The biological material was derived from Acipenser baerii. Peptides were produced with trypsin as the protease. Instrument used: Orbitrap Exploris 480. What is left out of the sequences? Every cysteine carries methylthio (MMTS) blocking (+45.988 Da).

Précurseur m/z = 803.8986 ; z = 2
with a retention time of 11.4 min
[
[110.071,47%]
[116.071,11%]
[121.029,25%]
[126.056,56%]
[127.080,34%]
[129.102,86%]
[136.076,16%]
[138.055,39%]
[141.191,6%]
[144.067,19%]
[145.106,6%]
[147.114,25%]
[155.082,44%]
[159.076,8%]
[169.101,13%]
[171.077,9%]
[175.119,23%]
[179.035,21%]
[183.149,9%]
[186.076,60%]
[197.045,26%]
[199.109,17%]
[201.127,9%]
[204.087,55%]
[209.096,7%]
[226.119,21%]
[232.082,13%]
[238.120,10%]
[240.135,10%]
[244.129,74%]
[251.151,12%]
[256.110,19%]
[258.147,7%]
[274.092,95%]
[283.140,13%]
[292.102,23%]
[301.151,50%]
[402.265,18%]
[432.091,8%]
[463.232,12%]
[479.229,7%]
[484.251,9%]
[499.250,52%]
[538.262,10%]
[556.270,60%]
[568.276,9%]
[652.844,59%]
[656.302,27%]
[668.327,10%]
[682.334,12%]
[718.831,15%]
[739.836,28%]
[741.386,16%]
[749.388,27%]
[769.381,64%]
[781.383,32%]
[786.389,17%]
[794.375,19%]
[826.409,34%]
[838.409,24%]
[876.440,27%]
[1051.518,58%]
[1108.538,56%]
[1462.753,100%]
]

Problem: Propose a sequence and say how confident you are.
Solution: GPGGSKGDIGPQGPTGPAG (confident)

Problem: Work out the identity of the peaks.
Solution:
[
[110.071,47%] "n/a"
[116.071,11%] "n/a"
[121.029,25%] "n/a"
[126.056,56%] "n/a"
[127.080,34%] "n/a"
[129.102,86%] "n/a"
[136.076,16%] "n/a"
[138.055,39%] "n/a"
[141.191,6%] "n/a"
[144.067,19%] "n/a"
[145.106,6%] "n/a"
[147.114,25%] "n/a"
[155.082,44%] "b2+"
[159.076,8%] "n/a"
[169.101,13%] "n/a"
[171.077,9%] "n/a"
[175.119,23%] "n/a"
[179.035,21%] "n/a"
[183.149,9%] "n/a"
[186.076,60%] "n/a"
[197.045,26%] "n/a"
[199.109,17%] "n/a"
[201.127,9%] "n/a"
[204.087,55%] "n/a"
[209.096,7%] "n/a"
[226.119,21%] "y3-H2O+"
[232.082,13%] "n/a"
[238.120,10%] "n/a"
[240.135,10%] "n/a"
[244.129,74%] "y3+"
[251.151,12%] "n/a"
[256.110,19%] "n/a"
[258.147,7%] "n/a"
[274.092,95%] "n/a"
[283.140,13%] "y4-H2O+"
[292.102,23%] "n/a"
[301.151,50%] "y4+"
[402.265,18%] "n/a"
[432.091,8%] "n/a"
[463.232,12%] "n/a"
[479.229,7%] "n/a"
[484.251,9%] "b6+"
[499.250,52%] "y6+"
[538.262,10%] "y7-H2O+"
[556.270,60%] "y7+"
[568.276,9%] "n/a"
[652.844,59%] "n/a"
[656.302,27%] "b8+"
[668.327,10%] "n/a"
[682.334,12%] "b16++"
[718.831,15%] "n/a"
[739.836,28%] "n/a"
[741.386,16%] "a9+"
[749.388,27%] "n/a"
[769.381,64%] "b9+"
[781.383,32%] "y9+"
[786.389,17%] "n/a"
[794.375,19%] "n/a"
[826.409,34%] "b10+"
[838.409,24%] "y10+"
[876.440,27%] "n/a"
[1051.518,58%] "b12+"
[1108.538,56%] "b13+"
[1462.753,100%] "n/a"
]